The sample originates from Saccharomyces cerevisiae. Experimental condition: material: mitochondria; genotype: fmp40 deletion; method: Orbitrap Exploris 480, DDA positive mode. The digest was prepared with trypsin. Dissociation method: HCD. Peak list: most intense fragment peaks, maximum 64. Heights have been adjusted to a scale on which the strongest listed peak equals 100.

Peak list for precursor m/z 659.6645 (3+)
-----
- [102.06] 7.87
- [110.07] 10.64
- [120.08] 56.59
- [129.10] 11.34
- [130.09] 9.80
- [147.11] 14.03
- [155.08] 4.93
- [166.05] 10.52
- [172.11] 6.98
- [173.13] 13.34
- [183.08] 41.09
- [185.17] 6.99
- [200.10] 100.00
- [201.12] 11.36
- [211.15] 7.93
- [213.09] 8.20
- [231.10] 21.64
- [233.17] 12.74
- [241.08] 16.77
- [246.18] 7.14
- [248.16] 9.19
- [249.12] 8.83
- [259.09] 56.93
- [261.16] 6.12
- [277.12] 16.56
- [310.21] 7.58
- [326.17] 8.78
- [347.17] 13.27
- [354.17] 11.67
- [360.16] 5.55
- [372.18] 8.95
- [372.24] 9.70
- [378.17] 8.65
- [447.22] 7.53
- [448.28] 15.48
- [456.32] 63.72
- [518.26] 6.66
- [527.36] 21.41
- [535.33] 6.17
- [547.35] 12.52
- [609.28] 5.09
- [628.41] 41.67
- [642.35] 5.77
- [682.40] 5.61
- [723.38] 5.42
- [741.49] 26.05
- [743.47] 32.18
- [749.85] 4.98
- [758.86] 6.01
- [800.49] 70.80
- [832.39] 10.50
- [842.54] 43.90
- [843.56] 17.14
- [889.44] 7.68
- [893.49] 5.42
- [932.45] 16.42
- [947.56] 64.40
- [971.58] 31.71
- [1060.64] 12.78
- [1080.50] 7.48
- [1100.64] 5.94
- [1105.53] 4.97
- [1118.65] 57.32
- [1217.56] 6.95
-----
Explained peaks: 147.11 = y1 +K | 447.22 = y4 +GQD | 518.26 = y5 +A | 1080.50 = y11 | 1217.56 = y12 +H | 609.28 = y12(2+) | 758.86 = y15(2+) +EAV | 832.39 = y16(2+) +F | 932.45 = y18(2+) +SI | 201.12 = b2 +IS | 129.10 = y1-H2O | 130.09 = y1-NH3 | 749.85 = y15-H2O(2+) | 173.13 = a2 | 102.06 = imm. E | 110.07 = imm. H | 120.08 = imm. F
Candidate: ISIFEAVHGSAPDIAGQDK + a sodium ion in place of a proton (+21.982 Da) (site open) 0.75; alternatively something unlisted 0.25